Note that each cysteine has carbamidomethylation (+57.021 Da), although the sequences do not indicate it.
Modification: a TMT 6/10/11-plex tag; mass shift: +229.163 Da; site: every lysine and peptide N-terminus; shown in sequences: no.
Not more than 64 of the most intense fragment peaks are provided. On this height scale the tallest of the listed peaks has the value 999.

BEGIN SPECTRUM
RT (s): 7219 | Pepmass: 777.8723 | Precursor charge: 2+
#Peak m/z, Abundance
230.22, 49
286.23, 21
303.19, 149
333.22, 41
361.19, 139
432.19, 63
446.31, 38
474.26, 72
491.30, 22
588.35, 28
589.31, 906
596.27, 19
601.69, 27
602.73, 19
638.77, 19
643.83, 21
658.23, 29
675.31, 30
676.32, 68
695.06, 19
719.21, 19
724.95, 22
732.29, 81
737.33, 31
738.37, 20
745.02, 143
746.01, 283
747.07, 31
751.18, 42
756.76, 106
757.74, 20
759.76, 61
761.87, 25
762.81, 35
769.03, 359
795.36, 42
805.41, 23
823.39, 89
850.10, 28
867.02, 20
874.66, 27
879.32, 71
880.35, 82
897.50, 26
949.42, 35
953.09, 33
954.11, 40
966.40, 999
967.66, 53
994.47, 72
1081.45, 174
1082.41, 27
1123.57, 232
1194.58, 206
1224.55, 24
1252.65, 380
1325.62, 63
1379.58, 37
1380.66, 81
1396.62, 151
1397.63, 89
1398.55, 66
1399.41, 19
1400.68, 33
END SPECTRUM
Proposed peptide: MIDSFGNEEQR (0.99)
PTMs: only the fixed ones
Calculated monoisotopic mass: 1553.7347 Da
Precursor mass error: -3.0 ppm
Explained intensity: 71%
Bond coverage: 10 of 10
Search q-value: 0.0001
Precursor neutral mass: 1553.730 Da
Termini: one end was not made by the enzyme
Order taken from the database: none
Identified fragments:
mz,ion
303.19,y2
333.22,a1
361.19,b1
432.19,y3
446.31,a2
474.26,b2
589.31,b3
675.31,y5
676.32,b4
732.29,y6
769.03,precursor-H2O^2
795.36,a5
805.41,b5-H2O
823.39,b5
879.32,y7
880.35,b6
949.42,y8-NH3
966.40,y8
994.47,b7
1081.45,y9
1082.41,y9+i
1123.57,b8
1194.58,y10
1224.55,a9
1252.65,b9
1380.66,b10

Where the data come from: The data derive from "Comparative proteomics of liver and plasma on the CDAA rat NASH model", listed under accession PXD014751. The material is from Rattus norvegicus. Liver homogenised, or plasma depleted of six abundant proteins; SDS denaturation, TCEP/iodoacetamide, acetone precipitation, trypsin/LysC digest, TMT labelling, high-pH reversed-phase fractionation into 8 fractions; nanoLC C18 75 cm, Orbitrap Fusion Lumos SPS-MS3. Proteolytic enzyme: trypsin. Precursors were fragmented using CID; instrument: Orbitrap Fusion Lumos. Expect fragment mass errors of up to 0.5 m/z.